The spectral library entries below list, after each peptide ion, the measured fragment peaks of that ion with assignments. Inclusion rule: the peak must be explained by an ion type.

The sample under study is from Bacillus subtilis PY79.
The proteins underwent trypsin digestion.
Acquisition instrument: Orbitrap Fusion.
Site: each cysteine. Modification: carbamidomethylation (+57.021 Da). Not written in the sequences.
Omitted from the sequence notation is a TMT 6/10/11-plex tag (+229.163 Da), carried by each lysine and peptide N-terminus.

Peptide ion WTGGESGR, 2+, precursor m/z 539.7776
  (1078.551 100) precursor
  (230.171 30) whole tag
  (760.385 19) b5
  (663.308 18) y7
  (319.173 13) y3
  (631.342 11) b4
  (732.390 10) a5
  (175.119 10) y1
  (158.093 9) y1-NH3
  (416.251 8) b1
  (847.417 7) b6
  (562.260 7) y6
  (388.256 6) a1
  (517.299 5) b2
  (574.320 5) b3
  (302.147 5) y3-NH3
  (215.114 3) y2-NH3
  (819.423 3) a6
  (530.774 3) precursor-H2O 2+
  (112.087 2) Imm-R-NH3
  (646.282 2) y7-NH3
  (545.233 2) y6-NH3
  (431.190 2) y4-NH3
  (232.141 2) y2
  (505.238 2) y5
  (829.407 2) b6-H2O
  (345.141 1) int(TGGE)
  (645.297 1) y7-H2O
  (603.347 1) a4
  (489.303 1) a2
Confidence: 0.99

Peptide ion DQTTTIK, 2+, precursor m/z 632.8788
  (590.409 100) y3
  (230.171 96) whole tag
  (376.277 66) y1
  (345.198 56) b1
  (776.401 46) b5
  (473.257 31) b2
  (675.353 30) b4
  (758.391 27) b5-H2O
  (574.305 27) b3
  (691.457 26) y4
  (489.361 26) y2
  (920.563 25) y6
  (889.485 25) b6
  (792.505 22) y5
  (445.262 16) a2
  (871.474 14) b6-H2O
  (546.310 14) a3
  (748.406 14) a5
  (861.490 11) a6
  (903.538 10) y6-NH3
  (647.359 10) a4
  (657.343 8) b4-H2O
  (556.295 4) b3-H2O
  (572.399 4) y3-H2O
Confidence: 0.99